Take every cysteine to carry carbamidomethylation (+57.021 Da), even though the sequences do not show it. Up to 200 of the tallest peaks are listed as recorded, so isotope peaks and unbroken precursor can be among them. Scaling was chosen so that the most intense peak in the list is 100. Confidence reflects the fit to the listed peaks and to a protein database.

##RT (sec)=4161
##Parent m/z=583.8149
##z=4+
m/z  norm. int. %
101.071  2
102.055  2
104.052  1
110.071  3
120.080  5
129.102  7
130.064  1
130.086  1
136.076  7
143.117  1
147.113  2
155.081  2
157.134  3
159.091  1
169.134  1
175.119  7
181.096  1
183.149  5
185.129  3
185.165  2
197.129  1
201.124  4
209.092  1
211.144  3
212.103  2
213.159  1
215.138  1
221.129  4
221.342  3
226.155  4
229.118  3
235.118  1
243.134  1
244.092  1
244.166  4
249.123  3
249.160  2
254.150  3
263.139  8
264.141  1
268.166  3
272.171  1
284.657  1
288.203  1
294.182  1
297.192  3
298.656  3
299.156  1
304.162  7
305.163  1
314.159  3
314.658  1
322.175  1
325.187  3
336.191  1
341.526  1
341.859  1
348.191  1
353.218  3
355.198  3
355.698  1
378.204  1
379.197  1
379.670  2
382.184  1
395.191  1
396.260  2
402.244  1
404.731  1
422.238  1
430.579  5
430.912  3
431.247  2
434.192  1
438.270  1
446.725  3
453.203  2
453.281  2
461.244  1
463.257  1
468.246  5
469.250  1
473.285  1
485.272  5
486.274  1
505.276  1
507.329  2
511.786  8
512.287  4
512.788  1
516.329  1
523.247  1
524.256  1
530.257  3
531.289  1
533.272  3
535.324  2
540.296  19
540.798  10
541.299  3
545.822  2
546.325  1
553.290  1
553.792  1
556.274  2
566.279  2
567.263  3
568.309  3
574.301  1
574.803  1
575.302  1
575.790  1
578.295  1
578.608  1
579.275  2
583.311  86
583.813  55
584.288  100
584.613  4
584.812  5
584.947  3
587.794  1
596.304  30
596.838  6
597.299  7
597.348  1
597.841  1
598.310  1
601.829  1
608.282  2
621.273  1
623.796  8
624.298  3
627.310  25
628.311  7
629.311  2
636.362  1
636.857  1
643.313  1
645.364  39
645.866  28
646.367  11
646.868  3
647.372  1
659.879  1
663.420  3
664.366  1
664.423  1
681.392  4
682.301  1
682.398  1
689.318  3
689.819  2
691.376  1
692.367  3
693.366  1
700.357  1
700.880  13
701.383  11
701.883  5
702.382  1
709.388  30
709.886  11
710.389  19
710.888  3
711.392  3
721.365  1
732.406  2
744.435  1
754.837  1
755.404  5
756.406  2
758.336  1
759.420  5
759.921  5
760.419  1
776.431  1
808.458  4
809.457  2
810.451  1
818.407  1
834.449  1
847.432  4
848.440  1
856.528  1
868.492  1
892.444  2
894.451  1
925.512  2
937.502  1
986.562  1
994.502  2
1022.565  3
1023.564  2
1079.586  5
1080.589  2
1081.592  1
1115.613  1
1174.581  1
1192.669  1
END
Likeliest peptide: (ac)-M(ox)GLVDQLVEPLGPGLKPPEER - 90%
Modified residues: acetylation on the N-terminus and oxidation on M1
Chemical formula: C103H170N26O33S
Theoretical neutral mass: 2331.2144 Da
Error: +6.9 ppm
Explained intensity: 38%
Protein match: Trifunctional enzyme subunit alpha, mitochondrial (HADHA, P40939)
Residues: 215-235
Precursor neutral mass: 2331.230 Da
Labelled peaks: immonium Q = 101.071, immonium E = 102.055, immonium M = 104.052, y1 = 175.119, int(GPG) = 212.103, int(PLG) = 268.166, y2 = 304.162, y2 M+1 = 305.163, y5^2 = 314.159, y5^2 M+1 = 314.658, int(LGPG) = 325.187, y9^3 = 341.526, y9^3 M+1 = 341.859, y6^2 = 378.204, int(PGLK) = 396.260, int(PLGPG) = 422.238, y12^3 = 430.579, y12^3 M+1 = 430.912, y12^3 M+2 = 431.247, y8^2 = 463.257, y9^2 = 511.786, y9^2 M+1 = 512.287, y9^2 M+2 = 512.788, y4 = 530.257, y10-H2O^2 = 531.289, int(PLGPGL) = 535.324, y10^2 = 540.296, y10^2 M+1 = 540.798, y10^2 M+2 = 541.299, precursor^4 = 583.813, y11^2 = 596.838, y5 = 627.310, y5 M+1 = 628.311, y5 M+2 = 629.311, y12-H2O^2 = 636.362, y12^2 = 645.364, y12^2 M+1 = 645.866, y12^2 M+2 = 646.367, y12^2 M+3 = 646.868, y13-H2O^2 = 700.880, y13-H2O^2 M+1 = 701.383, y13-H2O^2 M+2 = 701.883, y13-H2O^2 M+3 = 702.382, y6 = 755.404, y6 M+1 = 756.406, y14^2 = 759.420, y14^2 M+1 = 759.921, y14^2 M+2 = 760.419, y7 = 868.492, y8 = 925.512, y17^2 = 937.502, y9 = 1022.565, y9 M+1 = 1023.564, y10 = 1079.586, y10 M+1 = 1080.589, y10 M+2 = 1081.592, y11 = 1192.669

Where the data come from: In terms of species, the sample is from Homo sapiens. Experimental condition: material: kidney tissue; method: LC-MS/MS, Q Exactive HF. Cleaved with trypsin. Frag. method: HCD.